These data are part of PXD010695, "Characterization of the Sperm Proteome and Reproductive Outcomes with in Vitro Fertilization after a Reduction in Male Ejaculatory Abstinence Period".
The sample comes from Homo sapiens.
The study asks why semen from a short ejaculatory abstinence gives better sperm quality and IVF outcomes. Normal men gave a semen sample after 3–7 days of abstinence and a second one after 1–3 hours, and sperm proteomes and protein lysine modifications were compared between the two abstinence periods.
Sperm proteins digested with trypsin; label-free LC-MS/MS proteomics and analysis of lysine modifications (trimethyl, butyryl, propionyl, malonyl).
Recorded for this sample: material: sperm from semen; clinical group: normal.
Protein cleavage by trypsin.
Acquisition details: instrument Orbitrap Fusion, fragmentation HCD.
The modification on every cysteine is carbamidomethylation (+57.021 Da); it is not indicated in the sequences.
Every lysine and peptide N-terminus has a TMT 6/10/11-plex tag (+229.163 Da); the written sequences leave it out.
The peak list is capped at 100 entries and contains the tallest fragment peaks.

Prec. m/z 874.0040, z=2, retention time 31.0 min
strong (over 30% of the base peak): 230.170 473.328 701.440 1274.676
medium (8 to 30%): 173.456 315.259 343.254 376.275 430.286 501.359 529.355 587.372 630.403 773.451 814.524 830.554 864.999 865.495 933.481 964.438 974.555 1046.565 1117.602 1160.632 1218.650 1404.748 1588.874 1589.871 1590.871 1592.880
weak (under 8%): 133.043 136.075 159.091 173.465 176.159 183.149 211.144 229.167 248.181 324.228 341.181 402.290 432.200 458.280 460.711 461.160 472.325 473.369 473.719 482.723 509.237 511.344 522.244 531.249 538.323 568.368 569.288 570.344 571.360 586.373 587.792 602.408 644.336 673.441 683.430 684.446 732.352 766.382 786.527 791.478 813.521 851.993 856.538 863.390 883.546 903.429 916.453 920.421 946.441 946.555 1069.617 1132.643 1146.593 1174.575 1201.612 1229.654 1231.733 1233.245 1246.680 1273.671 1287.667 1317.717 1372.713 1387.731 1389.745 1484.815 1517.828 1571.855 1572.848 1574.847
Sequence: LSVTALCWNPK
Certainty: 99%
Error: +1.7 ppm; Intensity explained: 67%; Backbone bonds with an ion: 10 of 10; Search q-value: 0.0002; Protein match: Dynein axonemal intermediate chain 1 (DNAI1, Q9UI46); Protein positions: 333-343; Stretches of unproven order: none
Fragment assignments:
133.04: Imm-C(cam)
159.09: Imm-W
230.17: whole tag
315.26: a(1)
343.25: b(1)
376.28: y(1)
402.29: a(2)
430.29: b(2)
461.16: internal-CWN
473.33: y(2)
501.36: a(3)
511.34: b(3)-H2O
529.36: b(3)
570.34: y(3)-NH3
587.37: y(3)
602.41: a(4)
630.40: b(4)
673.44: a(5)
683.43: b(5)-H2O
701.44: b(5)
773.45: y(4)
786.53: a(6)
814.52: b(6)
865.00: precursor-H2O²⁺
865.50: precursor-NH3²⁺
916.45: y(5)-NH3
933.48: y(5)
946.56: a(7)
974.56: b(7)
1046.57: y(6)
1117.60: y(7)
1132.64: a(8)
1160.63: b(8)
1218.65: y(8)
1246.68: a(9)
1274.68: b(9)
1317.72: y(9)
1387.73: y(10)-NH3
1404.75: y(10)